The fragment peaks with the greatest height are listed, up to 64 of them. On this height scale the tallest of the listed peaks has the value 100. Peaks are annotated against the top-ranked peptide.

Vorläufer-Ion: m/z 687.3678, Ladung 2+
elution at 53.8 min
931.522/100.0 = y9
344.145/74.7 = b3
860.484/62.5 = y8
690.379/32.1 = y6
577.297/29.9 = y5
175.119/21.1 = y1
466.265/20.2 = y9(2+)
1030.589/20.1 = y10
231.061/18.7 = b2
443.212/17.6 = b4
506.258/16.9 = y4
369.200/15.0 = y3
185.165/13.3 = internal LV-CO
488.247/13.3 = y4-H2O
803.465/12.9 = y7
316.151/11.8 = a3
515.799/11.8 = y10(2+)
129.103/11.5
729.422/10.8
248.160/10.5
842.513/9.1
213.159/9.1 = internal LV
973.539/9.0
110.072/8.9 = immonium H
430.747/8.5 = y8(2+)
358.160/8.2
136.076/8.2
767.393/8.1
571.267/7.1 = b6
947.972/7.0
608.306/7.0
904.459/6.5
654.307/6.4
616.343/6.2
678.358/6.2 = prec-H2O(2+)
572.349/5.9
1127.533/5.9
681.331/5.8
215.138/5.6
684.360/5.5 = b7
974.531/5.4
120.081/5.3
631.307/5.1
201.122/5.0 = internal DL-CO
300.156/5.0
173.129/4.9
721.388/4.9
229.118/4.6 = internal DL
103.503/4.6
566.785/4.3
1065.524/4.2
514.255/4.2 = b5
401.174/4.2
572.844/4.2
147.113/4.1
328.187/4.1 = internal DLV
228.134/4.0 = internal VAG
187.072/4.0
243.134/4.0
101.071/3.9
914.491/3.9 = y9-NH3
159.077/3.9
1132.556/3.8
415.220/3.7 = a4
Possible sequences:
1) DDLVAGLIAHGHR	firm, 99%
Formula: C59H96N20O18
Calculated mass: 1372.7211 Da
Precursor error: -0.1 ppm
Share of listed intensity explained: 73%
Bond coverage: 10 of 12
Protein match: UDP-N-acetylmuramate--L-alanine ligase (murC, A1BAL4)
Location: 414-426
Order taken from the database: G11-H12

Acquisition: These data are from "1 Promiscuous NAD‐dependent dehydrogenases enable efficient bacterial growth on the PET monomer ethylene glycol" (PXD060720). This sample is of Paracoccus denitrificans SD1 origin. The sample: material: cells. Protease: trypsin. The measurements used Orbitrap Exploris 480 as the mass spectrometer and HCD for fragmentation.